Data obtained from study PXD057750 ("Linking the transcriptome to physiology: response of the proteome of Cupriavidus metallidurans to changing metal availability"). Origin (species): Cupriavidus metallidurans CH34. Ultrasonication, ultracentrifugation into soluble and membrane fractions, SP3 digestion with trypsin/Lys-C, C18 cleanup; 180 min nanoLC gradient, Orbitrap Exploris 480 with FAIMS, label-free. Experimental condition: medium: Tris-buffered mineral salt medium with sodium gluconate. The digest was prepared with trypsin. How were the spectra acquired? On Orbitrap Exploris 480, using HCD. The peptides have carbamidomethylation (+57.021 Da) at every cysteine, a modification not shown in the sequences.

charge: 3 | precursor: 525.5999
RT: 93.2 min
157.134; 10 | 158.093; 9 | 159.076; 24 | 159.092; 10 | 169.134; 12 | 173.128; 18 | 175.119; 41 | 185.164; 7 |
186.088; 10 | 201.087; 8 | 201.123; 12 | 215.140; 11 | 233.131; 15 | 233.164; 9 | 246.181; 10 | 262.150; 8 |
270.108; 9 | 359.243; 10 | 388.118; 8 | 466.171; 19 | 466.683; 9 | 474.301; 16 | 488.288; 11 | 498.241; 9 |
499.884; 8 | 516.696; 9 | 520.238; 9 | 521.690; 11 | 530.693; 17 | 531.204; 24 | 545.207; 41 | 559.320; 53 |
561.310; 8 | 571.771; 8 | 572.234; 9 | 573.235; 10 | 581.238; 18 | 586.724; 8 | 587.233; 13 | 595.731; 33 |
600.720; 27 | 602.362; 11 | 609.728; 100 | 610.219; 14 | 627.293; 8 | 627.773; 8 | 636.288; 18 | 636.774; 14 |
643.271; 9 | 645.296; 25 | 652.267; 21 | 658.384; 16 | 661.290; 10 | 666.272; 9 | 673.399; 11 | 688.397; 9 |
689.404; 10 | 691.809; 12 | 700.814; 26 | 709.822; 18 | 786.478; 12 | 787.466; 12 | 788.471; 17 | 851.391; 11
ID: EM(+15.99)EIAAANAVAELAR - very likely, 90%
Modifications: oxidation on M2
Elemental formula: C65H111N19O24S
Error: +0.5 ppm
From protein: Fused malic enzyme oxidoreductase phosphotransacetylase (maeB1, Q1LIV8)
Species: Cupriavidus metallidurans
Measured neutral mass: 1573.778 Da
Peak annotations:
175.119  y(1)
359.243  y(3)
488.288  y(4)
559.320  y(5)
658.384  y(6)
661.290  b(6)
158.093  y(1)-NH3
388.118  b(3)-H2O
572.234  b(5)-H2O
643.271  b(6)-H2O